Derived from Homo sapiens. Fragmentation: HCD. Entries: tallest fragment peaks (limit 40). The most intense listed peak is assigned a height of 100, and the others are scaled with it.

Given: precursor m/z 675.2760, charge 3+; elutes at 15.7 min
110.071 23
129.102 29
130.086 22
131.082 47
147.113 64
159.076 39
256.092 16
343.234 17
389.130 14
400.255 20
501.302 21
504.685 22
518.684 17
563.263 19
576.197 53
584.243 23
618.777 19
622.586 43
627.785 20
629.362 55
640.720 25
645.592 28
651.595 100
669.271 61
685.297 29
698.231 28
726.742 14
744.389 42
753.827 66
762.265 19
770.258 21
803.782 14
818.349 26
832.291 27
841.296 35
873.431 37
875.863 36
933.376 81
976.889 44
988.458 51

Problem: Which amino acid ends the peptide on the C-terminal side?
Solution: Lysine, symbol K.

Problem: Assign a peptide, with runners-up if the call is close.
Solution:
1. ASDDEHDEHDEN(+0.98)GATGPVK (0.99)

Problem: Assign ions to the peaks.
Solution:
y18+++	651.60
y17++	933.38
y14++	753.83
y1+	147.11
precursor-H2O+++	669.27
y7+	629.36
b10++	576.20
y10+	988.46
a2+	131.08
y18++	976.89
y17+++	622.59
y8+	744.39
b2+	159.08
y9+	873.43
y16++	875.86
b16++	841.30
y1-H2O+	129.10
y13++	685.30
b12++	698.23
b16-H2O++	832.29
y15++	818.35
b11++	640.72
y16+++	584.24
Imm-H	110.07
y1-NH3+	130.09
y5+	501.30
b7+	770.26
y4+	400.26
y12++	627.79
b14++	762.27
y11++	563.26
y12-H2O++	618.78
y3+	343.23
b9++	518.68
b3-H2O+	256.09
b4+	389.13
b13++	726.74
b15-H2O++	803.78